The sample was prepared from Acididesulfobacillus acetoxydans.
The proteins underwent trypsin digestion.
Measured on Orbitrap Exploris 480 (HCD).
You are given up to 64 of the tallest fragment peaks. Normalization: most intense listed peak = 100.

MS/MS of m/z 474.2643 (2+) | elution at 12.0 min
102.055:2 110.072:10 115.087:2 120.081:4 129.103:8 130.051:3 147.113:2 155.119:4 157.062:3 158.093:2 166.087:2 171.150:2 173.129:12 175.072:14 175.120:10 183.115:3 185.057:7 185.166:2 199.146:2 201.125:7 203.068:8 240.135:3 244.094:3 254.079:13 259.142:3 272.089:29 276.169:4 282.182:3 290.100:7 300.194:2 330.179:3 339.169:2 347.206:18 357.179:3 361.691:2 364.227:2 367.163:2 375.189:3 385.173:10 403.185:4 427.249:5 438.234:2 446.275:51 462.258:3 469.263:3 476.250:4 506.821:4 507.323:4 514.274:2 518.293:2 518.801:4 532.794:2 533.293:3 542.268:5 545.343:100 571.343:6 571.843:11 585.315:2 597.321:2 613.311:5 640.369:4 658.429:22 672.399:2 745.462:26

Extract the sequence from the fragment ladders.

The precursor at m/z 474.2643 with charge 2+ has a neutral mass of 946.514 Da.

Beginning at water plus a proton (19.018), read the y ions from the C-terminus:
y1 175.120: +156.102 = R
y2 276.169: +101.049 = T
y3 347.206: +71.037 = A
y4 446.275: +99.069 = V
y5 545.343: +99.068 = V
y6 658.429: +113.086 = L/I
y7 745.462: +87.033 = S
The gap from the last y ion to the whole peptide (MH+) is 202.06, which corresponds to a gap (could be A + M, or C + V, or D + S, in either order)

b-ion series, N-terminus onward, starting at 1.007 (a proton):
b2 203.068: +202.061 = a gap (could be A + M, or C + V, or D + S, in either order)
b3 290.100: +87.032 = S
b4 403.185: +113.085 = L/I

Reading, N- to C-terminus: [gap 202.061]SLVVATR (unresolved stretches are given as masses). Mass does not tell L from I, so L stands for either.

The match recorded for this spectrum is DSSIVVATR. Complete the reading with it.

202.061 Da is DS, whose residues add up to 202.059.
Total: 946.508 Da calculated, 946.514 Da from the precursor.

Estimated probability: 0.99
Ion assignments: 545.343 [y5]; 446.275 [y4]; 272.089 [b3-H2O]; 745.462 [y7]; 658.429 [y6]; 347.206 [y3]; 175.072 [a2]; 173.129 [int(SI-CO)]; 175.120 [y1]; 385.173 [b4-H2O]; 203.068 [b2]; 201.125 [int(SI)]; 290.100 [b3]; 185.057 [b2-H2O]; 276.169 [y2]; 403.185 [b4]; 259.142 [y2-NH3]; 282.182 [int(SIV-H2O)]; 183.115 [int(SI-H2O)]; 330.179 [y3-NH3]; 375.189 [a4]; 171.150 [int(VV-CO)]; 158.093 [y1-NH3]; 199.146 [int(VV)]; 300.194 [int(SIV)]; 364.227 [y7-H2O++]